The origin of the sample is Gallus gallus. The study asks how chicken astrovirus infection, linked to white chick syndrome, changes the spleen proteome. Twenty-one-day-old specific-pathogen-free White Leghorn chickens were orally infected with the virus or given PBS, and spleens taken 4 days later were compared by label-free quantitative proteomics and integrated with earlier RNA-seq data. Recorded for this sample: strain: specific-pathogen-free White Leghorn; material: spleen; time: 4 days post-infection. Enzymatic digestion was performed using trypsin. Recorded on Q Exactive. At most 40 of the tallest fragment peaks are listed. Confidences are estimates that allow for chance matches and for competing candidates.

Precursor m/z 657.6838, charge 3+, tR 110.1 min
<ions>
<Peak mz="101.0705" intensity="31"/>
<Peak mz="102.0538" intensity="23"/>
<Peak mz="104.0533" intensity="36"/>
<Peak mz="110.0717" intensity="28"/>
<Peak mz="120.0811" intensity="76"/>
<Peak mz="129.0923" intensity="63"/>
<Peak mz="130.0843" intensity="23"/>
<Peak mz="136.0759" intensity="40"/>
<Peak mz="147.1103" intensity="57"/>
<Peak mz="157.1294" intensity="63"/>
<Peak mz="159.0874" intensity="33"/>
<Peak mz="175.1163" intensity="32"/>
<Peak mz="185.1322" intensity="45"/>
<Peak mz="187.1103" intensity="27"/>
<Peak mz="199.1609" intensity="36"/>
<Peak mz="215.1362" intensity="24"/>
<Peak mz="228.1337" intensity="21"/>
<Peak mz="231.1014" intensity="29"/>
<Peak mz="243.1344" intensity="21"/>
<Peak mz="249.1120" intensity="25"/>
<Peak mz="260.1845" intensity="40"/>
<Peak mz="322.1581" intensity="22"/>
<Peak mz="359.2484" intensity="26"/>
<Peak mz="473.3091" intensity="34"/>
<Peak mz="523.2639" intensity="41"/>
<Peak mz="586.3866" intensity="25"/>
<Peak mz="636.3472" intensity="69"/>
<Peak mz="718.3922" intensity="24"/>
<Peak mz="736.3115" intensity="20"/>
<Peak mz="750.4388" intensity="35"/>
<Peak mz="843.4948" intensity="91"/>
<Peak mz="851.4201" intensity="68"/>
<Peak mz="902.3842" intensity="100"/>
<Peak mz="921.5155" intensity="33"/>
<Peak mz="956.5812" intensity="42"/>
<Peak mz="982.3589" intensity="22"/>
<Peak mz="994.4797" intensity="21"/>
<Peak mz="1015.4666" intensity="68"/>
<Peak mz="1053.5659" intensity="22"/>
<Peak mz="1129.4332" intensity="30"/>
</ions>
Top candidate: KAAGDDESAGLIEQINVLK, probability 0.90
Theoretical neutral mass: 1970.0320 Da | Mass error: -1.2 ppm | Cleavages seen: 6 of 18 | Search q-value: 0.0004 | Protein: Microtubule-associated protein RP/EB family member 1 (MAPRE1, Q5ZLC7) | Protein positions: 176-194 | Species: Gallus gallus | Observed mass: 1970.030 Da | Order taken from the database: K1-G10, E13-Q14, N16-L18
Peak identities: 101.0705 imm Q; 102.0538 imm E; 130.0843 y1-NH3; 147.1103 y1; 473.3091 y4; 586.3866 y5; 843.4948 y7; 902.3842 b10; 956.5812 y8; 1015.4666 b11